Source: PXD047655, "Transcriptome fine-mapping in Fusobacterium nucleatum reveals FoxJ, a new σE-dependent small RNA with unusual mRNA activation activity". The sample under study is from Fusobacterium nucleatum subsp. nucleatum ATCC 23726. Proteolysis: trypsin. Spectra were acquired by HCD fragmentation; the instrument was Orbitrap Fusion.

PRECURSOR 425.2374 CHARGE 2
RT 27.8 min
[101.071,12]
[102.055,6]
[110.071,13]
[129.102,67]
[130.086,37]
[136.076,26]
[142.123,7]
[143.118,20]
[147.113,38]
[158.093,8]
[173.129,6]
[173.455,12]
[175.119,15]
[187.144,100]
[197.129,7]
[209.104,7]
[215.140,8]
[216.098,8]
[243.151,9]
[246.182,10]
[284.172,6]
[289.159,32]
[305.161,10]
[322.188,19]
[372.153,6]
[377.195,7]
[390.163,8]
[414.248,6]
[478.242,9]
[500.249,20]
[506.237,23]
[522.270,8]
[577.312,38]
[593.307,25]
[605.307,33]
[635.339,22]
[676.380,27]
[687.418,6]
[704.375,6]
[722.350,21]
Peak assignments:
147.113 y1 +K
246.182 y2 +V
635.339 y6
215.140 b2 +TI
129.102 y1-H2O
130.086 y1-NH3
197.129 b2-H2O
187.144 a2
390.163 int(SSTN)
Interpretation: TISSTNVK
Chance of being right: 90%
Mods: none
Formula: C35H64N10O14
Theoretical neutral mass: 848.4603 Da
Protein's organism: Fusobacterium nucleatum
Residues whose order the peaks leave open: T1-I2, S3-N6